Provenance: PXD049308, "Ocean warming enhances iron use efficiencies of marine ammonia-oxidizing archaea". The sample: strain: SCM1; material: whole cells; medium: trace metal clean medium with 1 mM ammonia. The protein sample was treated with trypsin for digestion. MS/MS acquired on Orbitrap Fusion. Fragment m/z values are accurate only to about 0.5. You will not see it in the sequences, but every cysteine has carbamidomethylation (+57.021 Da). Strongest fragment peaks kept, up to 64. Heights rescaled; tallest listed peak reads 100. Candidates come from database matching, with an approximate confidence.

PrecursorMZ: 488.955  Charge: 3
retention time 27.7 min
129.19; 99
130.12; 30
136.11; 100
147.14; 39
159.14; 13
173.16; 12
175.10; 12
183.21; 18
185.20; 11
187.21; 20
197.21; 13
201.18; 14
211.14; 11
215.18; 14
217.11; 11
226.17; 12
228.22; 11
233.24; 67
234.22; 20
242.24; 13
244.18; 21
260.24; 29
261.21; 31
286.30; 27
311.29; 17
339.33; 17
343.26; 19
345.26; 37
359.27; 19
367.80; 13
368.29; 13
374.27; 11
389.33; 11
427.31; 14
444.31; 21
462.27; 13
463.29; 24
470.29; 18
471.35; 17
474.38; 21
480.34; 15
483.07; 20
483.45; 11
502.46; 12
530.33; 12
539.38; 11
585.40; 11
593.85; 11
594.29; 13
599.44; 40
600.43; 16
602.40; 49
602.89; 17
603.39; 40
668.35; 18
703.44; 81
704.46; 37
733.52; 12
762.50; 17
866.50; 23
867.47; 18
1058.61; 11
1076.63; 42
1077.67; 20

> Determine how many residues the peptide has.
Peptide length = 12 residues.

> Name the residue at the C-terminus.
K, lysine.

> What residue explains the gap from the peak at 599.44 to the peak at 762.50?
The spacing comes out at 163.06. That corresponds to tyrosine (Y), residue mass 163.06.

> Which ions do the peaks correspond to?
mz,ion
147.14,y1 +K
260.24,y2 +L
359.27,y3 +V
602.40,y5 +DQ
703.44,y6 +T
866.50,y7 +Y
1076.63,y9 +PL
602.89,y10++ +K
261.21,b2 +FL
389.33,b3 +K
599.44,b5 +PL
762.50,b6 +Y
129.19,y1-H2O
242.24,y2-H2O
470.29,y4-NH3
585.40,y5-NH3
233.24,a2
483.07,prec-H2O+++
136.11,imm. Y
600.43,b5 isotope
704.46,y6 isotope
1077.67,y9 isotope

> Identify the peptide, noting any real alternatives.
FLKPLYTDQVLK
Estimated probability: 0.99

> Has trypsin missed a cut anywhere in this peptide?
It has none.

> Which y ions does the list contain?
y1, y2, y3, y5, y6, y7, y9 and y10.

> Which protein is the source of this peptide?
Uncharacterized protein (Nmar_1044, A9A3K8), residues 90 to 101.

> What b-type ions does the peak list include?
b2, b3, b5 and b6.